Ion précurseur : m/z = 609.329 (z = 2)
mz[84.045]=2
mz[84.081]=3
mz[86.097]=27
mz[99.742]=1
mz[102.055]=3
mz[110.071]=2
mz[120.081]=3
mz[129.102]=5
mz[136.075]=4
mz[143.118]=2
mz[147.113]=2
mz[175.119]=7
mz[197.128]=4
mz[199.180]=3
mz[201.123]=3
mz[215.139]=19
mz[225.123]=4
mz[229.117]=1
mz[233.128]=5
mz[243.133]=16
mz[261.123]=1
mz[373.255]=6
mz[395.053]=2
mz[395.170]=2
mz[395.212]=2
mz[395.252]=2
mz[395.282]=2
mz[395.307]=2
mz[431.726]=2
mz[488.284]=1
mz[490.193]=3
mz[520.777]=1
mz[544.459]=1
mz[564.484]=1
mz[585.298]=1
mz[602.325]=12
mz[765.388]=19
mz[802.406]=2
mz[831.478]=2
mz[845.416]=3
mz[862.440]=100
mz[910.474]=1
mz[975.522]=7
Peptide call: ELLPYNDVVR (99%)
Calculated monoisotopic mass: 1216.6452 Da
Explained intensity: 82%
Bond coverage: 7 of 9
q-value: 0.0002
Neutral mass: 1216.643 Da
Order not fixed by the main ion series: E1-L2
Fragment matches:
175.119	y1
373.255	y3
488.284	y4
602.325	y5
765.388	y6
862.440	y7
431.726	y7 2+
975.522	y8
243.133	b2
585.298	y5-NH3
225.123	b2-H2O
102.055	a1
215.139	a2
233.128	PY-CO internal
261.123	PY internal
490.193	PYND internal
84.045	immonium E-H2O
86.097	immonium L/I
136.075	immonium Y

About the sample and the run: The sample is from Schistosoma mansoni. The sample: material: esophageal fragment of adult worm; time: adult, 45 days after mouse infection. Digestion: trypsin. Instrument used: Q Exactive HF.